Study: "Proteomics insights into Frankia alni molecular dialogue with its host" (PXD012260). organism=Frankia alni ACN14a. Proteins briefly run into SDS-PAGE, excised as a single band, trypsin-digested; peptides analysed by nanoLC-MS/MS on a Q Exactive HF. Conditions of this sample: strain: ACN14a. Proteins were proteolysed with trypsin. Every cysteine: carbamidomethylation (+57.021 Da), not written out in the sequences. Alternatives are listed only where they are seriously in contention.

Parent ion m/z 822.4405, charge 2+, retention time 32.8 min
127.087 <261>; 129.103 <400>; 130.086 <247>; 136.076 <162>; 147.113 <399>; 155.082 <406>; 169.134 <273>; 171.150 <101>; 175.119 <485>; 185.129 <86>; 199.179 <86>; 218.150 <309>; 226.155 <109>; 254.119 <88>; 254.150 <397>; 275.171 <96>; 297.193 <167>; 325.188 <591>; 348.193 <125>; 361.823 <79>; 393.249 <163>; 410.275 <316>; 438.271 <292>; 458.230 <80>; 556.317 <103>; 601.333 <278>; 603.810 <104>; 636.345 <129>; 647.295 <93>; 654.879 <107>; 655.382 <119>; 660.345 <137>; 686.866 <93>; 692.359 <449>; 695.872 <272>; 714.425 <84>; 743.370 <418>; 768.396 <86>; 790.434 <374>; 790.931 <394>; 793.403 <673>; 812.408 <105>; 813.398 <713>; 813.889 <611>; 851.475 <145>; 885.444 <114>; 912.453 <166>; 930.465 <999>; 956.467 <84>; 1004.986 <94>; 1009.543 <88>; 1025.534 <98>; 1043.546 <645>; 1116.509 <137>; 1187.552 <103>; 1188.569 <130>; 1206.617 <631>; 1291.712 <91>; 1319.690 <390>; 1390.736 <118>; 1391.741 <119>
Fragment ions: a2+ (127.087), y1-H2O+ (129.103), y1-NH3+ (130.086), imm Y (136.076), y1+ (147.113), b2+ (155.082), internal AL (185.129), y2+ (218.150), a3+ (226.155), b3+ (254.150), a4+ (297.193), b4+ (325.188), internal ALY (348.193), a5+ (410.275), b5+ (438.271), b6+ (601.333), y12++ (603.810), y13++ (660.345), y14-H2O++ (686.866), y8+ (692.359), y14++ (695.872), b7+ (714.425), y9+ (793.403), b8+ (851.475), y10-H2O+ (912.453), y10+ (930.465), y11-H2O+ (1025.534), y11+ (1043.546), y12+ (1206.617), y13+ (1319.690), y14+ (1390.736), y14+ isotope (1391.741)
Top candidate: GPVALYLHTSGTTGAAK
Est. probability: 99%
Modifications: none
Elemental formula: C73H118N20O23
Bond coverage: 10 of 16
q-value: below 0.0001
Species: Frankia alni
Measured neutral mass: 1642.866 Da
Order not shown by the fragments: G1-P2, S10-A15